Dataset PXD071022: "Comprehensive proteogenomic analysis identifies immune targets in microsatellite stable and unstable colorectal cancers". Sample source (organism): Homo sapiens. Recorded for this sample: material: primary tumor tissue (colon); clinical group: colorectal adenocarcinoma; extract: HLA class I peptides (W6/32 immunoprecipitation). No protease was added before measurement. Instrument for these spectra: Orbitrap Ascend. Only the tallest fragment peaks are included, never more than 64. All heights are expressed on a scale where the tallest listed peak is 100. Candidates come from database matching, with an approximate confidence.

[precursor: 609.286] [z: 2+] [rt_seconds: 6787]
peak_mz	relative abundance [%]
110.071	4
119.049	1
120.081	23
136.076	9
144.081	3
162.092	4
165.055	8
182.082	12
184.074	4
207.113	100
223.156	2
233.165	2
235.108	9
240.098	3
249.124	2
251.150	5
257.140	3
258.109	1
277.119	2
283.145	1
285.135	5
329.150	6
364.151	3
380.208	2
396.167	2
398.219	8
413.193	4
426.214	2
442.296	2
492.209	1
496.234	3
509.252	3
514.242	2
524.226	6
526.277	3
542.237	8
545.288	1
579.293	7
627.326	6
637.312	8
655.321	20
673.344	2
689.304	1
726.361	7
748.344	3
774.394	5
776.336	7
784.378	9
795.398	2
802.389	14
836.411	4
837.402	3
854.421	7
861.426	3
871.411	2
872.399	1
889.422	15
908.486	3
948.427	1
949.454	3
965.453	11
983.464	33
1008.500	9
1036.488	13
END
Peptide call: SFEQFHLFY (confidence 99%)
Mods: none
Chemical formula: C61H76N12O15
Theoretical neutral mass: 1216.5553 Da
Cleavages seen: 7 of 8
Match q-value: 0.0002
Taxon: Homo sapiens
Neutral mass: 1216.557 Da
Order not fixed by the main ion series: S1-F2
What each peak is:
mz,ion
207.11,a2
983.46,y7
120.08,imm F
889.42,b7
1036.49,b8
182.08,y1
965.45,y7-H2O
1008.50,a8
235.11,b2
136.08,imm Y
542.24,int. EQFH
398.22,int. FHL
854.42,y6
776.34,b6
726.36,y5
579.29,y4
329.15,y2
251.15,int. HL
285.14,int. FH
413.19,int. QFH
110.07,imm H
526.28,int. QFHL
240.10,int. EQ-H2O
257.14,int. FH-CO
364.15,b3
861.43,a7
748.34,a6
223.16,int. HL-CO
249.12,int. FE-CO
871.41,b7-H2O
277.12,int. FE
545.29,int. FHLF
258.11,int. EQ
872.40,b7-NH3
492.21,b4